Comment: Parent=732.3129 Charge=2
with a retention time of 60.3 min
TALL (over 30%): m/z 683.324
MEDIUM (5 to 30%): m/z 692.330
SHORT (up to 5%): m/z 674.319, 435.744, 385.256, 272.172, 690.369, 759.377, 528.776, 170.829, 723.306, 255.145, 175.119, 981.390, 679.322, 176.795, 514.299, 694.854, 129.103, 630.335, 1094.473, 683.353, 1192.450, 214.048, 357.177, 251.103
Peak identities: y1 +R = 175.12, y2 +P = 272.17, y3 +L = 385.26, y4 +E = 514.30, y7++ +RAE = 435.74, y9++ +AD = 528.78, b10 = 1192.45, y2-NH3 = 255.15, b9-H3PO4 = 981.39, b10-H3PO4 = 1094.47, parent-H3PO4++ = 683.32, parent-H2O++ = 723.31
Best candidate: [Gln->pyro-Glu]-QES[Phospho]ADRAEELPR (prob. 0.99)
PTMs: cyclisation to pyroglutamate on the N-terminus and phosphorylation on S3; Matched intensity: 81%; Cleavages seen: 6 of 11; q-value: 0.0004; Protein match: Spectrin beta chain, non-erythrocytic 4 (SPTBN4, Q9H254); Residues: 2234-2245; Species: Homo sapiens; Order not shown by the fragments: Q1-S3, A4-D5, R6-E8

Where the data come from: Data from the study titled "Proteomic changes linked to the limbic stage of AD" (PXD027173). The sample was prepared from Homo sapiens. Cleavage enzyme: trypsin. Acquisition: HCD on Q Exactive HF.